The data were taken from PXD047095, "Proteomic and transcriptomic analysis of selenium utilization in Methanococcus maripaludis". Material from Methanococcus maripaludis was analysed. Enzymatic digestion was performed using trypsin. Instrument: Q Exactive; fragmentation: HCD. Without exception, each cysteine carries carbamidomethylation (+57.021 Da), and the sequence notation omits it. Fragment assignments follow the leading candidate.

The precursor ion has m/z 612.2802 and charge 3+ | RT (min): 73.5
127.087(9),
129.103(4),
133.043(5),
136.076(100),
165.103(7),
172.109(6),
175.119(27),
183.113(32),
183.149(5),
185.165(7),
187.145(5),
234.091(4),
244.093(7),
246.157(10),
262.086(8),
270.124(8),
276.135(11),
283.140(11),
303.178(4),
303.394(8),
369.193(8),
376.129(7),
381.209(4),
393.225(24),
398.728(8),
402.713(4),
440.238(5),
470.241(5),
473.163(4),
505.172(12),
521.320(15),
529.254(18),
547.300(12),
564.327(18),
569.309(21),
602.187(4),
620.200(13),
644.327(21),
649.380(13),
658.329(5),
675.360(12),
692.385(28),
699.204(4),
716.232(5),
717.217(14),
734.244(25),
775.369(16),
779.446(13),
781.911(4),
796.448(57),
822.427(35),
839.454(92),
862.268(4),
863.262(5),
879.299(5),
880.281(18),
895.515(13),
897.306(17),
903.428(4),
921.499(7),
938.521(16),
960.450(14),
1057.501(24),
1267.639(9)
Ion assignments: y1 +R 175.12 | y2 +A 246.16 | y3 +F 393.23 | y4 +K(carb) 564.33 | y5 +Q 692.39 | y6 +F 839.45 | y7 +V 938.52 | b2 +CT 262.09 | b3 +N 376.13 | b4 +E 505.17 | b5 +D 620.20 | b6 +N 734.24 | b7 +Y 897.31 | y4-NH3 547.30 | y5-NH3 675.36 | y6-NH3 822.43 | y7-NH3 921.50 | b5-H2O 602.19 | b6-H2O 716.23 | b6-NH3 717.22 | b7-H2O 879.30 | b7-NH3 880.28 | a1 133.04 | a2 234.09 | internal NE 244.09 | internal FQ 276.14 | internal NEDN 473.16 | imm(Y) 136.08
Candidate: CTNEDNYVFQK(carb)FAR
How sure: highly likely
Modifications: carbamylation on K11
Formula: C79H115N23O26S
Calculated monoisotopic mass: 1833.8104 Da
From protein: F420-dependent formate dehydrogenase 1 subunit alpha (fdhA1, Q6LXQ1)